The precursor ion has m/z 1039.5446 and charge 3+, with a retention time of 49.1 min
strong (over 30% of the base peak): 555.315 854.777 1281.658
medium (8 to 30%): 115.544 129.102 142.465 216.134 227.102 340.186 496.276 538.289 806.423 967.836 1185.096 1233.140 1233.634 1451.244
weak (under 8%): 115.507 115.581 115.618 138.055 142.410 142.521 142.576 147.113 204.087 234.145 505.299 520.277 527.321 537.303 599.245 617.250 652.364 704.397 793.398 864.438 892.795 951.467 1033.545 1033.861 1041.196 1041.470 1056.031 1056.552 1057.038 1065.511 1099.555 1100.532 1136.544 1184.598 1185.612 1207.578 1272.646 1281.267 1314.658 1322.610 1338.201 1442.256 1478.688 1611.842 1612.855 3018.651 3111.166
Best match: SKPELPPGLSPEATTPVTPSRPEGGETGLSK (highly likely, 90%)
Modifications: none | Calculated monoisotopic mass: 3115.6037 Da | Explained intensity: 64% | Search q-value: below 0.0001 | Taxon: Mus musculus | Order taken from the database: S1-K2, P3-E4, G8-L9, P11-T15, P16-T18, P19-E26, T27-L29
Fragment assignments: 129.10 is y1-H2O, 147.11 is y1, 216.13 is b2, 227.10 is internal-PE, 234.15 is y2, 340.19 is internal-PEL, 505.30 is y5, 527.32 is a5, 537.30 is b5-H2O, 538.29 is b5-NH3, 555.32 is b5, 652.36 is b6, 793.40 is b16-NH3^2, 806.42 is y16^2, 967.84 is y29^3, 1033.55 is prec-H2O^3, 1033.86 is prec-NH3^3, 1056.03 is y21^2, 1099.56 is y22^2, 1184.60 is y24^2, 1185.10 is y24^2 isotope, 1233.14 is y25^2, 1233.63 is b25-NH3^2, 1272.65 is y26-H2O^2, 1281.66 is y26^2, 1314.66 is y13, 1338.20 is y27^2, 1442.26 is b29^2, 1451.24 is y29^2, 1611.84 is y16, 1612.86 is y16 isotope
Probable second peptide in the scan: QSGQTDPLQKEEVQAGVDAANSAAQQYQR/3 at m/z 1039.83, with 617.25 is b6, 864.44 is y7, 951.47 is y8, 1065.51 is y9, 1136.54 is y10, 1207.58 is y11, 1322.61 is y12

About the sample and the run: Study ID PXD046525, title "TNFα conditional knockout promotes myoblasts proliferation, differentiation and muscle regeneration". The sample under study is from Mus musculus. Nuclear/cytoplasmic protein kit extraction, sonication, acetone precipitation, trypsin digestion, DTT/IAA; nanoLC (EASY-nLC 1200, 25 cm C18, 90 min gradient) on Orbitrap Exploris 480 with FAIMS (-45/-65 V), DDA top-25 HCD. The sample: material: primary myoblasts; genotype: floxed control (Tnf flox); time: 2 days differentiation; extract: cytoplasmic protein fraction. Proteolysis was carried out with trypsin. Peptides were fragmented with HCD and the spectra were recorded on Orbitrap Exploris 480.